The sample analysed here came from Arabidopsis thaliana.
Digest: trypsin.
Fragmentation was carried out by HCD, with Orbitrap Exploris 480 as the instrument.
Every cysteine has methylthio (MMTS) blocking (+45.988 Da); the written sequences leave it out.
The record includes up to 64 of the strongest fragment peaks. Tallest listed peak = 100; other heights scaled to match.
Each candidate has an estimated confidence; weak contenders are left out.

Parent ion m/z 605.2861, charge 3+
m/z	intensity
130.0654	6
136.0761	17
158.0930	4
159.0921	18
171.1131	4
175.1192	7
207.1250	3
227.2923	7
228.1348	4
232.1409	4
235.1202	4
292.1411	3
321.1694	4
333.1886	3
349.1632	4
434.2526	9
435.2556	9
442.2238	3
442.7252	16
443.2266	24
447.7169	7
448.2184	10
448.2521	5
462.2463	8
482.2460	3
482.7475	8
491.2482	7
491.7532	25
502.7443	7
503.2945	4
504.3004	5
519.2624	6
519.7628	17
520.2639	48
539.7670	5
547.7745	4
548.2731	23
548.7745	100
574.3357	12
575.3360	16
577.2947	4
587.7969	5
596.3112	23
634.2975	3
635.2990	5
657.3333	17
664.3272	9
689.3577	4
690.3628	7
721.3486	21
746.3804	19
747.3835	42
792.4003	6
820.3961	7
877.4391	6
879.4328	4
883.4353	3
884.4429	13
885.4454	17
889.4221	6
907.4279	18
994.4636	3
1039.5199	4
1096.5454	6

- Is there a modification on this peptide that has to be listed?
  No modifications to list.

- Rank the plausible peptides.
  RLDTGNYSWGSEATTR, confident

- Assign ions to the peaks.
  imm. Y 136.0761
y1-NH3 158.0930
imm. W 159.0921
y1 175.1192
y4 448.2521
y5 577.2947
b6 657.3333
y6 664.3272
y7 721.3486
a7 792.4003
b7 820.3961
a8 879.4328
b8-H2O 889.4221
b8 907.4279
y9 994.4636

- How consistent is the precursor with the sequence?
  The computed m/z is 605.2870; the error is therefore -1.4 ppm.

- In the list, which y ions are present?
  y1, y4, y5, y6, y7 and y9.